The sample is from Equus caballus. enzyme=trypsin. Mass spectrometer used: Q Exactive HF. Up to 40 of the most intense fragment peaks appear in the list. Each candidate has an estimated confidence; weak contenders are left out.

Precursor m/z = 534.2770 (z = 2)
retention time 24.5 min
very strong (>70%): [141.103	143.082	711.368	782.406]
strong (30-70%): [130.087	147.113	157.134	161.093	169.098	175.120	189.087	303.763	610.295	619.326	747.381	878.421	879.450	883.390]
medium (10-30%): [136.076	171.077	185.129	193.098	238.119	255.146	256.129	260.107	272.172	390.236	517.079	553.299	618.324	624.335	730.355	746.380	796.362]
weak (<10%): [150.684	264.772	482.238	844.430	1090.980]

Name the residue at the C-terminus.
Lysine, symbol K.

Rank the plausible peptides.
STPASAYGSVK
Conf.: 0.90

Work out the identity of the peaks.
{"y1-NH3": 130.087, "imm. Y": 136.076, "y1": 147.113, "a2": 161.093, "b2-H2O": 171.077, "b2": 189.087, "int PAS-H2O": 238.119, "int PAS": 256.129, "y4": 390.236, "y10-NH3(2+)": 482.238, "y5": 553.299, "y6": 624.335, "y7": 711.368, "y8": 782.406, "y9": 879.450}

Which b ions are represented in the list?
b2.